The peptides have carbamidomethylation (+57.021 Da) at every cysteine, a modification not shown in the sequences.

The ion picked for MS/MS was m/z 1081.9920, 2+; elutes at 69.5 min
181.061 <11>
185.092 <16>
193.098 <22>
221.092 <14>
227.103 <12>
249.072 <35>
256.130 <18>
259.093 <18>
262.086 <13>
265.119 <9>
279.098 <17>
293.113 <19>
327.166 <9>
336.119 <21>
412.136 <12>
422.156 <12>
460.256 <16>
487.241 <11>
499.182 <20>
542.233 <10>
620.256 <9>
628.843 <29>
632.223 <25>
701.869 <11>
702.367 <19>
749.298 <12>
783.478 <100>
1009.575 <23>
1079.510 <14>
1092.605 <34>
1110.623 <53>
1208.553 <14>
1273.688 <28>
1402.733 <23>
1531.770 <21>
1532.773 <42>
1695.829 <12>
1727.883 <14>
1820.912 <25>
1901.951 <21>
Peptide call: IPLPPPPAPETYEEYGYDD
Certainty: probable
Modified residues: none; Chemical formula: C101H139N19O34; Calculated mass: 2161.9732 Da; Explained intensity: 66%; Backbone bonds with an ion: 8 of 18; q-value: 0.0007; Protein match: KH domain-containing, RNA-binding, signal transduction-associated protein 1 (KHDRBS1, Q07666); Residues the ladder does not order: I1-A8, P9-E10, Y15-G16
Assignments: b8 = 783.478 | b11 = 1110.623 | y2 = 249.072 | b11-H2O = 1092.605 | b12 = 1273.688 | y5 = 632.223 | b10 = 1009.575 | b13 = 1402.733 | int. YG-CO = 193.098 | int. GYD = 336.119 | b14 = 1531.770 | int. YGYD = 499.182 | int. YE = 293.113 | int. EE = 259.093 | int. YD = 279.098 | int. PPPPA = 460.256 | int. YG = 221.092 | int. YEE = 422.156 | y3 = 412.136 | int. PETYEE = 749.298 | int. PE = 227.103 | int. TY = 265.119 | int. PETYE = 620.256

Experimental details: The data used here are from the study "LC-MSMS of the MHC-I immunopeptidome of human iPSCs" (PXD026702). In terms of species, the sample is from Homo sapiens. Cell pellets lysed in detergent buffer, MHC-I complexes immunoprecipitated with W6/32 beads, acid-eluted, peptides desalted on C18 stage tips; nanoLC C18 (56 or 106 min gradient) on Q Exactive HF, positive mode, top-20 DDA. Peptides analyzed as is, no protease digest. Spectrometer: Q Exactive HF.